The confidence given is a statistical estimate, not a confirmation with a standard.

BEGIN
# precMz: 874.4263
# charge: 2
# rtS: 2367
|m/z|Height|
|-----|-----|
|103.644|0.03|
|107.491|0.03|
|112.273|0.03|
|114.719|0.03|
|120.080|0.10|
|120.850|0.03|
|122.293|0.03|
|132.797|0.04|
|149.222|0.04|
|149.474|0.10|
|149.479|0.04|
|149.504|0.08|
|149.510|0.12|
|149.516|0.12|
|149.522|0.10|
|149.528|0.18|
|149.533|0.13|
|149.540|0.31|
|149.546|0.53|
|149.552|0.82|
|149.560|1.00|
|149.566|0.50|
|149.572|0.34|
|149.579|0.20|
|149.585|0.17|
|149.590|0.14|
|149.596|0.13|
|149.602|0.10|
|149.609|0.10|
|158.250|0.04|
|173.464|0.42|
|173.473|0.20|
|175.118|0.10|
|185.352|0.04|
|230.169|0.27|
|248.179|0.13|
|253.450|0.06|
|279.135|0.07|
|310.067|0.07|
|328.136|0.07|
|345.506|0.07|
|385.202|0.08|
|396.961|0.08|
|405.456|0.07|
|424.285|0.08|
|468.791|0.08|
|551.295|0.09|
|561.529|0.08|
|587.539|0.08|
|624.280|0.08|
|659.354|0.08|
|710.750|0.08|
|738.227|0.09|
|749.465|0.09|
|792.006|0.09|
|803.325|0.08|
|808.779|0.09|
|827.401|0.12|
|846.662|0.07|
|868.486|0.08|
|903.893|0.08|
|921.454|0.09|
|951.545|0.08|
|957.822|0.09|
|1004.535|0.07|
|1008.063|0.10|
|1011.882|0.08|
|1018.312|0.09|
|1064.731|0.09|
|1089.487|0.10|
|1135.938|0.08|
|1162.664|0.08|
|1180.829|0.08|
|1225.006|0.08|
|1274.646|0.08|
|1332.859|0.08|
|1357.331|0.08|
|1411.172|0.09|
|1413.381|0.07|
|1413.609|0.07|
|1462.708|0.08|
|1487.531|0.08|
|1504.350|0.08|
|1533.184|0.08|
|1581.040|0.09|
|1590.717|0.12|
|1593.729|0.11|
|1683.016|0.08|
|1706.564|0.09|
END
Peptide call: (tmt)-SIGGDFDFETFQR (90%)
Precursor error: -2.0 ppm
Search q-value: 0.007
Protein: Calmodulin (CTHT_0036700, G0S7L0)
Protein positions: 48-60
Protein's organism: Chaetomium thermophilum
Neutral mass: 1746.838 Da
Residues whose order the peaks leave open: S1-D5, F6-D7, F8-E9, T10-Q12
Ion assignments:
mz,ion
175.118,y1
551.295,y4
827.401,y6
1089.487,y8
659.354,b5
921.454,b7
120.080,imm(F)
230.169,whole tag

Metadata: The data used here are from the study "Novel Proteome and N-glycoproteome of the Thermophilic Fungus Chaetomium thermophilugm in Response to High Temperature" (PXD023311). Species sampled: Thermochaetoides thermophila. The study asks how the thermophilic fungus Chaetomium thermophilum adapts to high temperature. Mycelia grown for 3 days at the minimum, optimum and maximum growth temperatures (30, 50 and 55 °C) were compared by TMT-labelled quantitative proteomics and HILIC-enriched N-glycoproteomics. Conditions of this sample: strain: CGMCC 3.17990; material: mycelium; medium: CCM medium; time: 3 days growth; temperature: 30, 50 and 55 °C mixed in one TMT set; fraction: 14. Proteins were cut into peptides with trypsin. How were the spectra acquired? On Q Exactive Plus, using HCD.